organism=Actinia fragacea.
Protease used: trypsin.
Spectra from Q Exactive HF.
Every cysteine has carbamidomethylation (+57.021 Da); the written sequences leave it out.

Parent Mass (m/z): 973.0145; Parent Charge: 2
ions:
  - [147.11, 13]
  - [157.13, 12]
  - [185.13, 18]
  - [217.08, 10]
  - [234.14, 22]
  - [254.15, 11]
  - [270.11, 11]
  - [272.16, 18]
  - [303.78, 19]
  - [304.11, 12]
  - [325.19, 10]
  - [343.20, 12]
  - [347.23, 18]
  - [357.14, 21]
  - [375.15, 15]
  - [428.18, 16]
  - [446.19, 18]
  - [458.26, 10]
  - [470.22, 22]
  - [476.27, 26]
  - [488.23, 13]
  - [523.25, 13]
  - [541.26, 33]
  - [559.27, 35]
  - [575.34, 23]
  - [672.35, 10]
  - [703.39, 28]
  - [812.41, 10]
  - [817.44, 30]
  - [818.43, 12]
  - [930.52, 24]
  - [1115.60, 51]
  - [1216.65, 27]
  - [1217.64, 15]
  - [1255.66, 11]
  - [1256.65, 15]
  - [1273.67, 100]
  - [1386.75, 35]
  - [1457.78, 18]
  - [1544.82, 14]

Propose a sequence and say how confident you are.
1) IASESALGTGQLNGAVELSK, probability 0.99

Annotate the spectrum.
y1 = 147.11, a2 = 157.13, b2 = 185.13, internal-SE = 217.08, y2 = 234.14, b3-H2O = 254.15, b3 = 272.16, internal-SES = 304.11, internal-ALGT = 343.20, y3 = 347.23, internal-ASES = 375.15, y4-H2O = 458.26, b5-H2O = 470.22, y4 = 476.27, b5 = 488.23, b6-H2O = 541.26, b6 = 559.27, y5 = 575.34, b7 = 672.35, y7 = 703.39, b9-H2O = 812.41, y8 = 817.44, y9 = 930.52, y11 = 1115.60, y12 = 1216.65, y13-H2O = 1255.66, y13-NH3 = 1256.65, y13 = 1273.67, y14 = 1386.75, y15 = 1457.78, y16 = 1544.82

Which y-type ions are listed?
y1, y2, y3, y4, y5, y7, y8, y9, y11, y12, y13, y14, y15 and y16.

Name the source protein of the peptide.
Uncharacterized protein LOC116300761 (LOC116300761, A0A6P8IFS6, Actinia tenebrosa), residues 773 to 792.

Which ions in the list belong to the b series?
b2, b3, b5, b6 and b7.